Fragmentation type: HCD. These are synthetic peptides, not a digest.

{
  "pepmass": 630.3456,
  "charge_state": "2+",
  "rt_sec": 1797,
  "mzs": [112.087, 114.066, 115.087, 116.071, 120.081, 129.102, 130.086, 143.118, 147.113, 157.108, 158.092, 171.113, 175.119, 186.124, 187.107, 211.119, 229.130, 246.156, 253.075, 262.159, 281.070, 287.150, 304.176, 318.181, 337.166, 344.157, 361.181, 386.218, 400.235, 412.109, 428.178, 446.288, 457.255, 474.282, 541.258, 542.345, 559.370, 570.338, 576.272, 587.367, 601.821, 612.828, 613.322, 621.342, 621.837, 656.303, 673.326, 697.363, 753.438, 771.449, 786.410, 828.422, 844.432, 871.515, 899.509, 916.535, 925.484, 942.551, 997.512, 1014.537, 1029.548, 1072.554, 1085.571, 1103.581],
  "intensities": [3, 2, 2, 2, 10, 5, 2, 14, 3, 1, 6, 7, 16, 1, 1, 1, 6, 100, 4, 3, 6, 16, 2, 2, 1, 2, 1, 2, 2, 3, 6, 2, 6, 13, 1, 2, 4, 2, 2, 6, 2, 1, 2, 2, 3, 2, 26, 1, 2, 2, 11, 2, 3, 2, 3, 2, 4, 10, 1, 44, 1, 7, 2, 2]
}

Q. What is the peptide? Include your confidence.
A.
1. AVFRLPSQDAR	99%

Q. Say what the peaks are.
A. 112.087 (immonium R-NH3) | 120.081 (immonium F) | 143.118 (a2) | 157.108 (y1-H2O) | 158.092 (y1-NH3) | 171.113 (b2) | 175.119 (y1) | 229.130 (y2-NH3) | 246.156 (y2) | 304.176 (int FR) | 318.181 (b3) | 337.166 (y6²⁺) | 344.157 (y3-NH3) | 361.181 (y3) | 428.178 (int PSQD) | 446.288 (a4) | 457.255 (b4-NH3) | 474.282 (b4) | 559.370 (a5) | 570.338 (b5-NH3) | 576.272 (y5) | 587.367 (b5) | 621.342 (precursor-H2O²⁺) | 621.837 (precursor-NH3²⁺) | 656.303 (y6-NH3) | 673.326 (y6) | 753.438 (b7-H2O) | 771.449 (b7) | 786.410 (y7) | 871.515 (a8) | 899.509 (b8) | 925.484 (y8-NH3) | 997.512 (b9-NH3) | 1014.537 (b9) | 1072.554 (y9-NH3) | 1085.571 (b10)

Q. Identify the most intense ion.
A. What appears at m/z 246.156 is y2, namely the last 2 residues (AR), charge 1+.

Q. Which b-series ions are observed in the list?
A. b2, b3, b4, b5, b7, b8, b9 and b10.